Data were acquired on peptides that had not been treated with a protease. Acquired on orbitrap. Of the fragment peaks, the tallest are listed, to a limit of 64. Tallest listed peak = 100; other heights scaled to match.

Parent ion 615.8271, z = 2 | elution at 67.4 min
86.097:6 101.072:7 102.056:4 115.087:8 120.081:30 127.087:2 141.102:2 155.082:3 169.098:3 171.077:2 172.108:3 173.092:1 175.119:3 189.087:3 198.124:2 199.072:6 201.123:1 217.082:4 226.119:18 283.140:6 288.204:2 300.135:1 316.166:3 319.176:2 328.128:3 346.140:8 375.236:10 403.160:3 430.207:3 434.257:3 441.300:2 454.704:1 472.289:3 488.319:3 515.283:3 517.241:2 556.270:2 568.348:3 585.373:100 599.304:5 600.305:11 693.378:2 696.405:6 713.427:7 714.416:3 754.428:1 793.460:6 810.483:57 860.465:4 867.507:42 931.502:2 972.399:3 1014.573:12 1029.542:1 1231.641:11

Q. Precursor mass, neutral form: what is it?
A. 1229.640 Da [(m/z − 1.00728) × 2].

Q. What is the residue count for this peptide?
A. 11 amino acid residues.

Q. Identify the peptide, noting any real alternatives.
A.
* ESFGPQPISRL (0.99)

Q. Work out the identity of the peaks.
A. 288.204 (y2) | 375.236 (y3) | 488.319 (y4) | 585.373 (y5) | 713.427 (y6) | 810.483 (y7) | 867.507 (y8) | 434.257 (y8²⁺) | 1014.573 (y9) | 217.082 (b2) | 568.348 (y5-NH3) | 696.405 (y6-NH3) | 793.460 (y7-NH3) | 199.072 (b2-H2O) | 346.140 (b3-H2O) | 403.160 (b4-H2O) | 102.056 (a1) | 189.087 (a2) | 127.087 (int. GP-CO) | 155.082 (int. GP) | 198.124 (int. PQ-CO) | 201.123 (int. IS) | 226.119 (int. PQ) | 283.140 (int. GPQ) | 430.207 (int. FGPQ) | 86.097 (imm. L/I) | 101.072 (imm. Q) | 120.081 (imm. F)

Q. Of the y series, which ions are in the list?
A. y2, y3, y4, y5, y6, y7, y8 and y9.

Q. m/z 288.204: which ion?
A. The signal at m/z 288.204 corresponds to y2, namely the last 2 residues (RL), charge 1+.

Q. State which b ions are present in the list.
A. b2.

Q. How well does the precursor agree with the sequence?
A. Compared with the calculated m/z (615.8275), the error amounts to -0.6 ppm.